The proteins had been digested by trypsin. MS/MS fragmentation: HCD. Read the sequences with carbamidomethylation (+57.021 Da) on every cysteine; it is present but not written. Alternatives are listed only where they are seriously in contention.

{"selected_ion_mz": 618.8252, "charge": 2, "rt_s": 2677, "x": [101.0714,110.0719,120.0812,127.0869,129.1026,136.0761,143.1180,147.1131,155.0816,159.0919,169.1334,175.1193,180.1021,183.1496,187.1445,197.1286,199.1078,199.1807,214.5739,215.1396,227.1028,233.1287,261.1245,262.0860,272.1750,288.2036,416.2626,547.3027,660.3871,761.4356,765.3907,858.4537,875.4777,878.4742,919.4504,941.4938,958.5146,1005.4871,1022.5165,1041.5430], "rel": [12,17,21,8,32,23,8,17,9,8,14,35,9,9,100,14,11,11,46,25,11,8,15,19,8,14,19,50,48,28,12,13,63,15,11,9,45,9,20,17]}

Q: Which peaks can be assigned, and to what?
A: 175.1193 y1, 288.2036 y2, 416.2626 y3, 547.3027 y4, 660.3871 y5, 761.4356 y6, 875.4777 y7, 1022.5165 y8, 215.1396 b2, 858.4537 y7-NH3, 958.5146 y8-CH4SO, 1005.4871 y8-NH3, 197.1286 b2-H2O, 187.1445 a2, 262.0860 int M(+15.99)N, 101.0714 immonium Q

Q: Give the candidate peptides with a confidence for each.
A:
* TLM(+15.99)NTIMQLR [0.99]

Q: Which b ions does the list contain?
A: b2.

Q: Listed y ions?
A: y1, y2, y3, y4, y5, y6, y7 and y8.